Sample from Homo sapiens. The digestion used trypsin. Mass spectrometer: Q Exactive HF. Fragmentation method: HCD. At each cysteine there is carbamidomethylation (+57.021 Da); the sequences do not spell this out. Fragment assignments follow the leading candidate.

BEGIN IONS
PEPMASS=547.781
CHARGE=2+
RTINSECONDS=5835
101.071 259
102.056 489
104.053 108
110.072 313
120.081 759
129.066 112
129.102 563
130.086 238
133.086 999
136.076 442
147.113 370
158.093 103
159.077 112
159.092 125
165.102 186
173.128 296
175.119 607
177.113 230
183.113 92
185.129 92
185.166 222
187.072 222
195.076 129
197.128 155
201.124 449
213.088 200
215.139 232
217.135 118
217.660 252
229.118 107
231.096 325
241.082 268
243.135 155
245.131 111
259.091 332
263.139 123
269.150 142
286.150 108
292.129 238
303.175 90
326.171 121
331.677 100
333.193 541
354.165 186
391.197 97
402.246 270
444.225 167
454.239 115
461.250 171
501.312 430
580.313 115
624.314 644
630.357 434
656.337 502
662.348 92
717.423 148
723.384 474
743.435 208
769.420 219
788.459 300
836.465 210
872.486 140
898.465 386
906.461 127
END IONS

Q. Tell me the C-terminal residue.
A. K (lysine).

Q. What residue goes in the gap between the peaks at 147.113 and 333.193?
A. Here the gap is 186.080, a match for tryptophan (W) with its residue mass of 186.079.

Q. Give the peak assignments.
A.
  147.113 y1
  333.193 y2
  461.250 y3
  624.314 y4
  723.384 y5
  836.465 y6
  259.091 b2
  129.102 y1-H2O
  130.086 y1-NH3
  444.225 y3-NH3
  241.082 b2-H2O
  354.165 b3-H2O
  102.056 a1
  231.096 a2
  391.197 internal VYQ
  101.071 imm Q
  136.076 imm Y
  159.092 imm W

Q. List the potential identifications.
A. EEIVYQWK
Estimated confidence: 99%
Close rivals: nothing close

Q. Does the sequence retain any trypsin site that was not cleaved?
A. No missed cleavages.

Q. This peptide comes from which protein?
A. Gamma-aminobutyric acid receptor subunit gamma-2 (GABRG2, P18507), residues 216 to 223.

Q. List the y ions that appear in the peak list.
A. y1, y2, y3, y4, y5 and y6.

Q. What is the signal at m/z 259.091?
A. m/z 259.091 represents b2, namely the first 2 residues (EE), charge 1+.